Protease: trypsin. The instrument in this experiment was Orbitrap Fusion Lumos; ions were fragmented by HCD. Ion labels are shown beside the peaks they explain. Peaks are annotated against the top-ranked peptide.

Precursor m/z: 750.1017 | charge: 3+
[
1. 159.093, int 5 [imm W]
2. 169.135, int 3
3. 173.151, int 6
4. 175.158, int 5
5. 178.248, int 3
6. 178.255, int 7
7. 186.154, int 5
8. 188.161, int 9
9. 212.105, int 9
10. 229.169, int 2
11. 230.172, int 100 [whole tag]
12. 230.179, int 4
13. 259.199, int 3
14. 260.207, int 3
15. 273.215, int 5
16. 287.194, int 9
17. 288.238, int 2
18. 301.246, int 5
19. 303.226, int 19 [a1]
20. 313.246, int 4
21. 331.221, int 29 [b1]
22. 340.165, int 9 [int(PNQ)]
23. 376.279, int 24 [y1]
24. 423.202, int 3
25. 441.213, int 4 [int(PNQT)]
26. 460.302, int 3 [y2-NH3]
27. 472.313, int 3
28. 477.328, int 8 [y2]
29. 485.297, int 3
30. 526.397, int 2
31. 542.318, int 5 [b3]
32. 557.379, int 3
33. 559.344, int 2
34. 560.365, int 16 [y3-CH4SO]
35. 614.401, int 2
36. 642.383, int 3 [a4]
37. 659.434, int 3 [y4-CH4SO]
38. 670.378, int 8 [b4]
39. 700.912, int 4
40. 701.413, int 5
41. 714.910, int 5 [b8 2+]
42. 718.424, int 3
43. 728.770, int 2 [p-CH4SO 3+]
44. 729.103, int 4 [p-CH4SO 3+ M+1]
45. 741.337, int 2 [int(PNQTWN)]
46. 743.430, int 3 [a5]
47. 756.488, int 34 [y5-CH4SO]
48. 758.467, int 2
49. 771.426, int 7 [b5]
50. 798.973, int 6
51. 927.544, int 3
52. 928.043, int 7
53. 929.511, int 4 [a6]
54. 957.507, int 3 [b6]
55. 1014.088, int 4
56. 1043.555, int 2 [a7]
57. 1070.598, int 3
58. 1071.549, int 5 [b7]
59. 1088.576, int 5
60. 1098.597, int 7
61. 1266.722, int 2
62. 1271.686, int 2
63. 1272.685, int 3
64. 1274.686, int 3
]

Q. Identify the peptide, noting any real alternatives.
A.
#1 [TMT6plex]-TPNQTWNK[TMT6plex]PVM[Oxidation]TK[TMT6plex] (prob. 0.99)